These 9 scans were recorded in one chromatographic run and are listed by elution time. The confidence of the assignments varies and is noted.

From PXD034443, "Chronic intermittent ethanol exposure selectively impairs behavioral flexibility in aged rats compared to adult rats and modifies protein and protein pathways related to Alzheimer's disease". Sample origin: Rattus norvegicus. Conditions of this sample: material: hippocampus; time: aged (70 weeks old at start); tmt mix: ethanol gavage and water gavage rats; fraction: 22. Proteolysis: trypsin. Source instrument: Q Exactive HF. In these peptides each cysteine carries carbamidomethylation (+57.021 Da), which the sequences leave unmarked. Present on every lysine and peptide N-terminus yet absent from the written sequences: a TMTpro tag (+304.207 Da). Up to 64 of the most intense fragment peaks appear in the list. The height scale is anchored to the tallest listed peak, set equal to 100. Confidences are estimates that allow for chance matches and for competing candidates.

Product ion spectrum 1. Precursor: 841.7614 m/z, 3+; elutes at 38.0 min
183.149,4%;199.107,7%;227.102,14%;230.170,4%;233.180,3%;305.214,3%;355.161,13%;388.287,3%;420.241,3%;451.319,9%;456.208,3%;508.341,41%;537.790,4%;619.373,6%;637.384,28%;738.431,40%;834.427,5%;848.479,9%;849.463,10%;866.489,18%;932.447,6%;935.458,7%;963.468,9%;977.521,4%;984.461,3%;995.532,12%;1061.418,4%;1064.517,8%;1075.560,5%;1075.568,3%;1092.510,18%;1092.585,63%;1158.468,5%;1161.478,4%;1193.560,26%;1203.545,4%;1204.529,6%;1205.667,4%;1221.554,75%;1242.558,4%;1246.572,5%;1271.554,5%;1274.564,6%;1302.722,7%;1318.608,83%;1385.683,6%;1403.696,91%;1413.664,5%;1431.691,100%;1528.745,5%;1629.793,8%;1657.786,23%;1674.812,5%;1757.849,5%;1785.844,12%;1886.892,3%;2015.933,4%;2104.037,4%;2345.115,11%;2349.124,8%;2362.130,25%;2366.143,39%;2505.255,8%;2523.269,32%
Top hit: DREEEEEPLPEQTEGK
Assignment confidence: confident
Lower-ranked matches: none in contention
Molecular formula: C94[13C]14H173N23[15N]4O41; Intensity explained: 83%; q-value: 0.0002; Protein match: WD repeat-containing protein 81 (Wdr81, D4A929); Position in protein: 1193-1208
Assignments:
183.149,4% unknown;199.107,7% int. EP-CO;227.102,14% int. EP;230.170,4% unknown;233.180,3% unknown;305.214,3% cleaved tag;355.161,13% int. PEQ;388.287,3% unknown;420.241,3% b1;451.319,9% y1;456.208,3% int. PEQT;508.341,41% y2;537.790,4% y7-H2O^2+;619.373,6% y3-H2O;637.384,28% y3;738.431,40% y4;834.427,5% b4;848.479,9% y5-H2O;849.463,10% y5-NH3;866.489,18% y5;932.447,6% unknown;935.458,7% unknown;963.468,9% b5;977.521,4% y6-H2O;984.461,3% unknown;995.532,12% y6;1061.418,4% unknown;1064.517,8% a6;1075.560,5% y7-NH3;1075.568,3% unknown;1092.510,18% b6;1092.585,63% y7;1158.468,5% unknown;1161.478,4% unknown;1193.560,26% a7;1203.545,4% b7-H2O;1204.529,6% b7-NH3;1205.667,4% y8;1221.554,75% b7;1242.558,4% unknown;1246.572,5% unknown;1271.554,5% unknown;1274.564,6% unknown;1302.722,7% y9;1318.608,83% b8;1385.683,6% unknown;1403.696,91% a9;1413.664,5% unknown;1431.691,100% b9;1528.745,5% b10;1629.793,8% a11;1657.786,23% b11;1674.812,5% unknown;1757.849,5% a12;1785.844,12% b12;1886.892,3% b13;2015.933,4% b14;2104.037,4% y15;2345.115,11% unknown;2349.124,8% unknown;2362.130,25% unknown;2366.143,39% unknown;2505.255,8% unknown;2523.269,32% precursor

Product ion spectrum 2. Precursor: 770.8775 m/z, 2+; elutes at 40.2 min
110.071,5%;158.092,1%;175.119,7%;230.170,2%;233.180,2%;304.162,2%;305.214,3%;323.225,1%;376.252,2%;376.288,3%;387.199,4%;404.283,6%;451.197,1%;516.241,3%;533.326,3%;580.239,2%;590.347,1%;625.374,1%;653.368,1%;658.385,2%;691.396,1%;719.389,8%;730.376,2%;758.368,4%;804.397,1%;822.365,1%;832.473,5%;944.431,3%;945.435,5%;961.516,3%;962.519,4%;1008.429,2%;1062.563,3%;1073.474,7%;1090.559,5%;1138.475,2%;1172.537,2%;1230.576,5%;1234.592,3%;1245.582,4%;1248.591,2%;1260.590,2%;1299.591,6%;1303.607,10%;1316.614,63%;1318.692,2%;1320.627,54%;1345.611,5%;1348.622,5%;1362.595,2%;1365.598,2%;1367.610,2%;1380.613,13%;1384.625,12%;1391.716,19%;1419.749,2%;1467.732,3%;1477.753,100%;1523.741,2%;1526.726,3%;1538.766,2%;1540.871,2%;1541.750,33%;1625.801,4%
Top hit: VEGELEEM[Oxidation]ER
Assignment confidence: probable
Lower-ranked matches: none in contention
Molecular formula: C57[13C]7H106N14[15N]2O25S; Intensity explained: 18%; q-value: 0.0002; Protein match: Myosin-10 (Myh10, Q9JLT0); Position in protein: 871-880
Assignments:
110.071,5% unknown;158.092,1% y1-NH3;175.119,7% y1;230.170,2% unknown;233.180,2% unknown;304.162,2% y2;305.214,3% cleaved tag;323.225,1% unknown;376.252,2% unknown;376.288,3% a1;387.199,4% y3-CH4SO;404.283,6% b1;451.197,1% y3;516.241,3% y4-CH4SO;533.326,3% b2;580.239,2% y4;590.347,1% b3;625.374,1% unknown;653.368,1% unknown;658.385,2% unknown;691.396,1% a4;719.389,8% b4;730.376,2% unknown;758.368,4% y6-CH4SO;804.397,1% unknown;822.365,1% y6;832.473,5% b5;944.431,3% y8-CH4SO;945.435,5% unknown;961.516,3% b6;962.519,4% unknown;1008.429,2% y8;1062.563,3% a7;1073.474,7% y9-CH4SO;1090.559,5% b7;1138.475,2% unknown;1172.537,2% unknown;1230.576,5% unknown;1234.592,3% unknown;1245.582,4% unknown;1248.591,2% unknown;1260.590,2% unknown;1299.591,6% unknown;1303.607,10% unknown;1316.614,63% unknown;1318.692,2% unknown;1320.627,54% unknown;1345.611,5% unknown;1348.622,5% b9-H2O;1362.595,2% unknown;1365.598,2% unknown;1367.610,2% unknown;1380.613,13% unknown;1384.625,12% unknown;1391.716,19% unknown;1419.749,2% unknown;1467.732,3% unknown;1477.753,100% unknown;1523.741,2% unknown;1526.726,3% unknown;1538.766,2% unknown;1540.871,2% unknown;1541.750,33% unknown;1625.801,4% unknown

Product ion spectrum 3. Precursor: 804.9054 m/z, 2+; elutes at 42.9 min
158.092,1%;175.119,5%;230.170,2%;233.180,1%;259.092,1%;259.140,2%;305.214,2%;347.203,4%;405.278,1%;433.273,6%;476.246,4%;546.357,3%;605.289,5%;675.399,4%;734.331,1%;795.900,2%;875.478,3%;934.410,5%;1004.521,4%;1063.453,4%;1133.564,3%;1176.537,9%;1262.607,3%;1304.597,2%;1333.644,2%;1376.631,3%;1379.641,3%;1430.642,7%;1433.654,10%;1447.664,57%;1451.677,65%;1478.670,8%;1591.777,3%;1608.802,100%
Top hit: QLEEAEEEATR
Assignment confidence: confident
Lower-ranked matches: none in contention
Molecular formula: C60[13C]7H110N16[15N]2O27; Intensity explained: 52%; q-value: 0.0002
Assignments:
158.092,1% y1-NH3;175.119,5% y1;230.170,2% unknown;233.180,1% unknown;259.092,1% unknown;259.140,2% y2-NH3;305.214,2% cleaved tag;347.203,4% y3;405.278,1% a1;433.273,6% b1;476.246,4% y4;546.357,3% b2;605.289,5% y5;675.399,4% b3;734.331,1% y6;795.900,2% precursor-H2O^2+;875.478,3% b5;934.410,5% y8;1004.521,4% b6;1063.453,4% y9;1133.564,3% b7;1176.537,9% y10;1262.607,3% b8;1304.597,2% unknown;1333.644,2% b9;1376.631,3% unknown;1379.641,3% unknown;1430.642,7% unknown;1433.654,10% unknown;1447.664,57% unknown;1451.677,65% unknown;1478.670,8% unknown;1591.777,3% unknown;1608.802,100% precursor

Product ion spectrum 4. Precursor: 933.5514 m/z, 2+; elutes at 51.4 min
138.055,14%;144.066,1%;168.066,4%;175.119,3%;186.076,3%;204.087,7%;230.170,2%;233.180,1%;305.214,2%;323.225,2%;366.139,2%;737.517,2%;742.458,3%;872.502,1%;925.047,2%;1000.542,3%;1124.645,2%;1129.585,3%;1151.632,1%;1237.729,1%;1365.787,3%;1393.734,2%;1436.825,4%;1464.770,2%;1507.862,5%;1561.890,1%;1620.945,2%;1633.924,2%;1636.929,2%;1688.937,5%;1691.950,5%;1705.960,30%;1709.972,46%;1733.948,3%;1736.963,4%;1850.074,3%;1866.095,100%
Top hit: KEEELQAALAR
Assignment confidence: probable
Lower-ranked matches: none in contention
Molecular formula: C69[13C]14H142N18[15N]4O25; Intensity explained: 48%; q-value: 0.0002
Assignments:
138.055,14% unknown;144.066,1% unknown;168.066,4% unknown;175.119,3% y1;186.076,3% unknown;204.087,7% unknown;230.170,2% unknown;233.180,1% unknown;305.214,2% cleaved tag;323.225,2% unknown;366.139,2% unknown;737.517,2% b1;742.458,3% y7;872.502,1% unknown;925.047,2% unknown;1000.542,3% y9;1124.645,2% b4;1129.585,3% y10;1151.632,1% unknown;1237.729,1% b5;1365.787,3% b6;1393.734,2% unknown;1436.825,4% b7;1464.770,2% unknown;1507.862,5% b8;1561.890,1% unknown;1620.945,2% b9;1633.924,2% unknown;1636.929,2% unknown;1688.937,5% unknown;1691.950,5% unknown;1705.960,30% unknown;1709.972,46% unknown;1733.948,3% unknown;1736.963,4% unknown;1850.074,3% unknown;1866.095,100% precursor

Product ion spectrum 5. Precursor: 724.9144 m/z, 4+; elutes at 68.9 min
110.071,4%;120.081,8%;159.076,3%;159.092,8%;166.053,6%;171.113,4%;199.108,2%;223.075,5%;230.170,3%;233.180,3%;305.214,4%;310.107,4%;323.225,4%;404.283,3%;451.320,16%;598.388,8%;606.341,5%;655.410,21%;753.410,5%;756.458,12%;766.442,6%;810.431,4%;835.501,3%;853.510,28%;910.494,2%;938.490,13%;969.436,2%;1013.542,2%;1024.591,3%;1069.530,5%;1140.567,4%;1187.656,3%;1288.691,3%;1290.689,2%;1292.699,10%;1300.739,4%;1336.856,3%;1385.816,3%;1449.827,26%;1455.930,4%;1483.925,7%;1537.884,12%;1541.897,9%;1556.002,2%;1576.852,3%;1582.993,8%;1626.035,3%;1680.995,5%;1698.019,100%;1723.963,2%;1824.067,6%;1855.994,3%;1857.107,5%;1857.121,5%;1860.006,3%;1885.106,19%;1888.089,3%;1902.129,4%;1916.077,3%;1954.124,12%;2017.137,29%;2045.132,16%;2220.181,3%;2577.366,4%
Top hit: TKRTIQFVDWCPTGFK
Assignment confidence: confident
Lower-ranked matches: none in contention
Molecular formula: C115[13C]21H213N27[15N]6O33S; Intensity explained: 47%; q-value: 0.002
Assignments:
110.071,4% unknown;120.081,8% F immonium;159.076,3% int. TG;159.092,8% W immonium;166.053,6% unknown;171.113,4% int. PT-CO;199.108,2% int. PT;223.075,5% unknown;230.170,3% unknown;233.180,3% unknown;305.214,4% cleaved tag;310.107,4% unknown;323.225,4% unknown;404.283,3% unknown;451.320,16% y1;598.388,8% y2;606.341,5% unknown;655.410,21% y3;753.410,5% unknown;756.458,12% y4;766.442,6% unknown;810.431,4% unknown;835.501,3% y5-H2O;853.510,28% y5;910.494,2% unknown;938.490,13% unknown;969.436,2% unknown;1013.542,2% y6;1024.591,3% unknown;1069.530,5% unknown;1140.567,4% unknown;1187.656,3% unknown;1288.691,3% unknown;1290.689,2% unknown;1292.699,10% unknown;1300.739,4% unknown;1336.856,3% b6;1385.816,3% unknown;1449.827,26% unknown;1455.930,4% a7;1483.925,7% b7;1537.884,12% unknown;1541.897,9% unknown;1556.002,2% unknown;1576.852,3% unknown;1582.993,8% b8;1626.035,3% unknown;1680.995,5% b9-NH3;1698.019,100% b9;1723.963,2% unknown;1824.067,6% unknown;1855.994,3% unknown;1857.107,5% unknown;1857.121,5% unknown;1860.006,3% unknown;1885.106,19% unknown;1888.089,3% unknown;1902.129,4% unknown;1916.077,3% unknown;1954.124,12% unknown;2017.137,29% unknown;2045.132,16% unknown;2220.181,3% unknown;2577.366,4% unknown

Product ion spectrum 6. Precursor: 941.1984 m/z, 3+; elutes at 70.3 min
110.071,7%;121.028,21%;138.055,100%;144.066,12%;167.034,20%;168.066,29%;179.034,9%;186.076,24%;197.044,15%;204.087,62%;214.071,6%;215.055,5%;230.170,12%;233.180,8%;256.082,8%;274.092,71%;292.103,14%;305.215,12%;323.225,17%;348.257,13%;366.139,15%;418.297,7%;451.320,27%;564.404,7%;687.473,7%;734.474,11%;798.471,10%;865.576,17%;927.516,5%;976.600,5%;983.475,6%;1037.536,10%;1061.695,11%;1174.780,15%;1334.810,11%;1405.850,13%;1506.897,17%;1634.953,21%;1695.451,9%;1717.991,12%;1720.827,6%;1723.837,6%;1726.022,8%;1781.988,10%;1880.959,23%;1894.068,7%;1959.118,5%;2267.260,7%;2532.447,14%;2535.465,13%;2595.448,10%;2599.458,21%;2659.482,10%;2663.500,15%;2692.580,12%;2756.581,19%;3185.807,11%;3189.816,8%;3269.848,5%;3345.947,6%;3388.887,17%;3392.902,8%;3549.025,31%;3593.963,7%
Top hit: AGKPVICATQM[Oxidation]LESM[Oxidation]IK
Assignment confidence: confident
Lower-ranked matches: none in contention
Molecular formula: C104[13C]21H216N24[15N]6O35S3; Intensity explained: 22%; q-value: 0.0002
Assignments:
110.071,7% unknown;121.028,21% unknown;138.055,100% unknown;144.066,12% unknown;167.034,20% unknown;168.066,29% unknown;179.034,9% unknown;186.076,24% unknown;197.044,15% unknown;204.087,62% unknown;214.071,6% unknown;215.055,5% unknown;230.170,12% unknown;233.180,8% unknown;256.082,8% unknown;274.092,71% unknown;292.103,14% unknown;305.215,12% cleaved tag;323.225,17% unknown;348.257,13% a1;366.139,15% unknown;418.297,7% unknown;451.320,27% y1;564.404,7% y2;687.473,7% unknown;734.474,11% y4-CH4SO;798.471,10% y4;865.576,17% b3;927.516,5% y5;976.600,5% y6-CH4SO;983.475,6% unknown;1037.536,10% unknown;1061.695,11% b5;1174.780,15% b6;1334.810,11% b7;1405.850,13% b8;1506.897,17% b9;1634.953,21% b10;1695.451,9% unknown;1717.991,12% b11-CH4SO;1720.827,6% unknown;1723.837,6% unknown;1726.022,8% unknown;1781.988,10% b11;1880.959,23% unknown;1894.068,7% unknown;1959.118,5% unknown;2267.260,7% unknown;2532.447,14% unknown;2535.465,13% unknown;2595.448,10% unknown;2599.458,21% unknown;2659.482,10% unknown;2663.500,15% unknown;2692.580,12% unknown;2756.581,19% unknown;3185.807,11% unknown;3189.816,8% unknown;3269.848,5% unknown;3345.947,6% unknown;3388.887,17% unknown;3392.902,8% unknown;3549.025,31% unknown;3593.963,7% unknown

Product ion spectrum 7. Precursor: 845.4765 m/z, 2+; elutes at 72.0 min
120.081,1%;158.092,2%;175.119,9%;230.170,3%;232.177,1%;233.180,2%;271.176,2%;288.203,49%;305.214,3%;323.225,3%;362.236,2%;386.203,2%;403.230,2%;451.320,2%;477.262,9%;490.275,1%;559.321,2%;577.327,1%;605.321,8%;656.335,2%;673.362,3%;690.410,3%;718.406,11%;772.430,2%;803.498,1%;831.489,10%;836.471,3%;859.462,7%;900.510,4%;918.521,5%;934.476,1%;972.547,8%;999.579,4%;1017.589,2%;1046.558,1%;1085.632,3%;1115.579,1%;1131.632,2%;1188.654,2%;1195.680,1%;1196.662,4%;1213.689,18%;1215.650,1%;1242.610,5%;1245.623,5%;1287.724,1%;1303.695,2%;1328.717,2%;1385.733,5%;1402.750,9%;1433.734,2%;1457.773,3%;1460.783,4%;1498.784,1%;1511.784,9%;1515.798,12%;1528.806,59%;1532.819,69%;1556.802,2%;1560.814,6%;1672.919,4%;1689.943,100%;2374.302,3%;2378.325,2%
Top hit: GDQILSVNGVDLR
Assignment confidence: confident
Lower-ranked matches: none in contention
Molecular formula: C66[13C]7H125N19[15N]2O24; Intensity explained: 59%; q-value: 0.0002; Protein match: Disks large homolog 4 (Dlg4, P31016); Position in protein: 356-368
Assignments:
120.081,1% unknown;158.092,2% y1-NH3;175.119,9% y1;230.170,3% unknown;232.177,1% unknown;233.180,2% unknown;271.176,2% y2-NH3;288.203,49% y2;305.214,3% cleaved tag;323.225,3% unknown;362.236,2% b1;386.203,2% y3-NH3;403.230,2% y3;451.320,2% unknown;477.262,9% b2;490.275,1% unknown;559.321,2% y5;577.327,1% a3;605.321,8% b3;656.335,2% y6-NH3;673.362,3% y6;690.410,3% a4;718.406,11% b4;772.430,2% y7;803.498,1% a5;831.489,10% b5;836.471,3% precursor-H2O^2+;859.462,7% y8;900.510,4% b6-H2O;918.521,5% b6;934.476,1% unknown;972.547,8% y9;999.579,4% b7-H2O;1017.589,2% b7;1046.558,1% unknown;1085.632,3% y10;1115.579,1% unknown;1131.632,2% b8;1188.654,2% b9;1195.680,1% y11-H2O;1196.662,4% y11-NH3;1213.689,18% y11;1215.650,1% unknown;1242.610,5% unknown;1245.623,5% unknown;1287.724,1% b10;1303.695,2% unknown;1328.717,2% y12;1385.733,5% b11-NH3;1402.750,9% b11;1433.734,2% unknown;1457.773,3% unknown;1460.783,4% unknown;1498.784,1% unknown;1511.784,9% unknown;1515.798,12% unknown;1528.806,59% unknown;1532.819,69% unknown;1556.802,2% unknown;1560.814,6% unknown;1672.919,4% unknown;1689.943,100% precursor;2374.302,3% unknown;2378.325,2% unknown

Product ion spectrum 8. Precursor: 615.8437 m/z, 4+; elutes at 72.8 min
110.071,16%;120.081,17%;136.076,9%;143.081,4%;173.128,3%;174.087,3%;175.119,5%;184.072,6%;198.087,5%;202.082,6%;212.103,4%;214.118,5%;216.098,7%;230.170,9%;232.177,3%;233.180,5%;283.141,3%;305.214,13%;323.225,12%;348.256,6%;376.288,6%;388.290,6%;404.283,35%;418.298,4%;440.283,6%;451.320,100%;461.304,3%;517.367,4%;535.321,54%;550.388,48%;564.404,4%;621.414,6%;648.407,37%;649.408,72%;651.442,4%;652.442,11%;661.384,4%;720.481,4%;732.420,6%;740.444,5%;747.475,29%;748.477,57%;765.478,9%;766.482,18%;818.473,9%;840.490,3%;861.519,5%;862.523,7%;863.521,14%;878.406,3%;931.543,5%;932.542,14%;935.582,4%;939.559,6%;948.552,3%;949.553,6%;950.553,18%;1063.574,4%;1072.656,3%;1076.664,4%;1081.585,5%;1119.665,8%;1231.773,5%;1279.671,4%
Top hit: GIHVEVPGAEAENLGPLQVAR
Assignment confidence: possible
Lower-ranked matches: none in contention
Assignments:
110.071,16% H immonium;120.081,17% unknown;136.076,9% unknown;143.081,4% unknown;173.128,3% unknown;174.087,3% unknown;175.119,5% y1;184.072,6% unknown;198.087,5% unknown;202.082,6% unknown;212.103,4% unknown;214.118,5% unknown;216.098,7% unknown;230.170,9% unknown;232.177,3% unknown;233.180,5% unknown;283.141,3% unknown;305.214,13% cleaved tag;323.225,12% unknown;348.256,6% unknown;376.288,6% unknown;388.290,6% unknown;404.283,35% unknown;418.298,4% unknown;440.283,6% unknown;451.320,100% unknown;461.304,3% unknown;517.367,4% unknown;535.321,54% unknown;550.388,48% unknown;564.404,4% unknown;621.414,6% unknown;648.407,37% unknown;649.408,72% unknown;651.442,4% unknown;652.442,11% unknown;661.384,4% unknown;720.481,4% unknown;732.420,6% unknown;740.444,5% y7;747.475,29% unknown;748.477,57% unknown;765.478,9% unknown;766.482,18% unknown;818.473,9% unknown;840.490,3% b5;861.519,5% unknown;862.523,7% unknown;863.521,14% unknown;878.406,3% unknown;931.543,5% unknown;932.542,14% unknown;935.582,4% unknown;939.559,6% b6;948.552,3% unknown;949.553,6% unknown;950.553,18% y9-NH3;1063.574,4% unknown;1072.656,3% unknown;1076.664,4% unknown;1081.585,5% unknown;1119.665,8% unknown;1231.773,5% unknown;1279.671,4% y12-NH3
Likely also present: VMLVNSMNTVK (3+), giving y1 451.320, b2 535.321, y2 550.388, b3 648.407, b4 747.475, y4 765.478, b5 861.519, b6 948.552

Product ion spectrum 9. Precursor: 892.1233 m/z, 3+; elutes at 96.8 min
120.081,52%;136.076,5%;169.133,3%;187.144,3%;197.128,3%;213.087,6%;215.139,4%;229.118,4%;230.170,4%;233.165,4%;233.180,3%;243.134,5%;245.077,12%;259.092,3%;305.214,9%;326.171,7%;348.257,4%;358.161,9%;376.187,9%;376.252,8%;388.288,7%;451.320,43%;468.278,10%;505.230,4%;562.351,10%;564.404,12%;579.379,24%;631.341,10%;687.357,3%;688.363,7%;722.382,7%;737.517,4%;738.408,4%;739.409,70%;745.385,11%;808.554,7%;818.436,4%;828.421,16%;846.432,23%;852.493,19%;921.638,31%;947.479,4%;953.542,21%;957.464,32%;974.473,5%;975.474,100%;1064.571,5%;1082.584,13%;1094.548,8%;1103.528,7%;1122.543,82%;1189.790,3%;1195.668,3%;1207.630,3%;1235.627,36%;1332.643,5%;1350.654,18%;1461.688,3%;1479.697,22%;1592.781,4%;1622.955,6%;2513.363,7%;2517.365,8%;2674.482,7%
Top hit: YYGGTEFIDELETLCQK
Assignment confidence: confident
Lower-ranked matches: none in contention
Molecular formula: C108[13C]14H186N22[15N]4O38S; Intensity explained: 83%; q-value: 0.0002; Protein match: Serine hydroxymethyltransferase (Shmt1, Q6TXG7); Position in protein: 279-295
Assignments:
120.081,52% F immonium;136.076,5% Y immonium;169.133,3% unknown;187.144,3% int. TL-CO;197.128,3% int. TL-H2O;213.087,6% unknown;215.139,4% int. TL;229.118,4% int. ID;230.170,4% unknown;233.165,4% unknown;233.180,3% unknown;243.134,5% int. EL;245.077,12% int. DE;259.092,3% unknown;305.214,9% cleaved tag;326.171,7% unknown;348.257,4% unknown;358.161,9% int. IDE;376.187,9% int. FID;376.252,8% unknown;388.288,7% unknown;451.320,43% y1;468.278,10% b1;505.230,4% int. EFID;562.351,10% y2-NH3;564.404,12% unknown;579.379,24% y2;631.341,10% b2;687.357,3% unknown;688.363,7% b3;722.382,7% y3-NH3;737.517,4% unknown;738.408,4% unknown;739.409,70% y3;745.385,11% b4;808.554,7% unknown;818.436,4% a5;828.421,16% b5-H2O;846.432,23% b5;852.493,19% y4;921.638,31% unknown;947.479,4% a6;953.542,21% y5;957.464,32% b6-H2O;974.473,5% unknown;975.474,100% b6;1064.571,5% y6-H2O;1082.584,13% y6;1094.548,8% a7;1103.528,7% unknown;1122.543,82% b7;1189.790,3% unknown;1195.668,3% y7;1207.630,3% a8;1235.627,36% b8;1332.643,5% b9-H2O;1350.654,18% b9;1461.688,3% b10-H2O;1479.697,22% b10;1592.781,4% b11;1622.955,6% unknown;2513.363,7% unknown;2517.365,8% unknown;2674.482,7% unknown